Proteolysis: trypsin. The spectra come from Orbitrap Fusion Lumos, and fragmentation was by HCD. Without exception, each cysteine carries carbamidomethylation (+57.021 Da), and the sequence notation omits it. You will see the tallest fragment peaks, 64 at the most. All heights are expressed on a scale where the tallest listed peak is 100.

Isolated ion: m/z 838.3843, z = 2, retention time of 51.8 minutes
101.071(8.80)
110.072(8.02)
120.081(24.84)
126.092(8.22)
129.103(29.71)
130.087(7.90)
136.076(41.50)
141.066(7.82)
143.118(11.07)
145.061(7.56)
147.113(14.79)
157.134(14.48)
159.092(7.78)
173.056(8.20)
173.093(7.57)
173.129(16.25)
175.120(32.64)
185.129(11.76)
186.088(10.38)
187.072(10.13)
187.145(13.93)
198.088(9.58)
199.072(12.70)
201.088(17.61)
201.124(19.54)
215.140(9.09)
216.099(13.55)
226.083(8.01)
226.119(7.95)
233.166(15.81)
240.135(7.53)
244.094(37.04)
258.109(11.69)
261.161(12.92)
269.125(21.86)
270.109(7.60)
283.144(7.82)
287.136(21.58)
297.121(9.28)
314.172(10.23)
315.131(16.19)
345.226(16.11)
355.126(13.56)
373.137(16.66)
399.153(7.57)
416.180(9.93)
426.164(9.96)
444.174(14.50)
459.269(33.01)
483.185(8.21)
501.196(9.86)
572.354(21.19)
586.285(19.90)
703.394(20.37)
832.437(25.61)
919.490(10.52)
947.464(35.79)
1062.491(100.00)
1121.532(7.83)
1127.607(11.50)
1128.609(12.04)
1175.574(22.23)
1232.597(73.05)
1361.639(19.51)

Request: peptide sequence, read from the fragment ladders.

The precursor sits at m/z 838.3843 with charge 2+, so the neutral mass is 1674.754 Da.

y series, reading in from the C-terminus, initial value water plus a proton (19.018):
y1 175.120: +156.102 = R
y3 345.226: +170.106 = a mass that would fit A + V, or G + L/I
y4 459.269: +114.043 = N
y5 572.354: +113.085 = L/I
y6 703.394: +131.040 = M
y7 832.437: +129.043 = E
y8 947.464: +115.027 = D
y9 1062.491: +115.027 = D
y10 1175.574: +113.083 = L/I
y11 1232.597: +57.023 = G
y12 1361.639: +129.042 = E
Subtracting the last y ion from MH+: 314.12 = a mass that would fit Q + W

Series: b; read from: N-terminus; start: a proton (1.007):
b(n) 187.072: +186.065 = a mass that would fit W, or A + D, or E + G
b(n) 244.094: +57.022 = G
b(n) 315.131: +71.037 = A
b(n) 444.174: +129.043 = E
b(n) 501.196: +57.022 = G

Putting the steps together: <gap 186.065>GAEGLDDEMLN<gap 170.106>R. This is not a full sequence. I and L are not distinguished.

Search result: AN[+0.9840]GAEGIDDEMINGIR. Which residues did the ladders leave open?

186.065 = AN[+0.9840] (calculated 186.064)
170.106 = GI (calculated 170.106)
The whole peptide comes to 1674.752 Da, against 1674.754 measured.

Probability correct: 0.95
Assignments:
N[+0.9840]G-CO internal	145.061
N[+0.9840]G internal	173.056
AE-CO internal	173.093
y(1)+	175.120
b(2)+	187.072
AE internal	201.088
a(3)+	216.099
b(3)-H2O+	226.083
b(3)+	244.094
GAE internal	258.109
a(4)+	287.136
b(4)-H2O+	297.121
b(4)+	315.131
y(3)+	345.226
N[+0.9840]GAE internal	373.137
a(5)+	416.180
b(5)-H2O+	426.164
b(5)+	444.174
y(4)+	459.269
b(6)-H2O+	483.185
b(6)+	501.196
y(5)+	572.354
y(6)+	703.394
y(7)+	832.437
y(8)+	947.464
y(9)+	1062.491
y(10)+	1175.574
y(11)+	1232.597
y(12)+	1361.639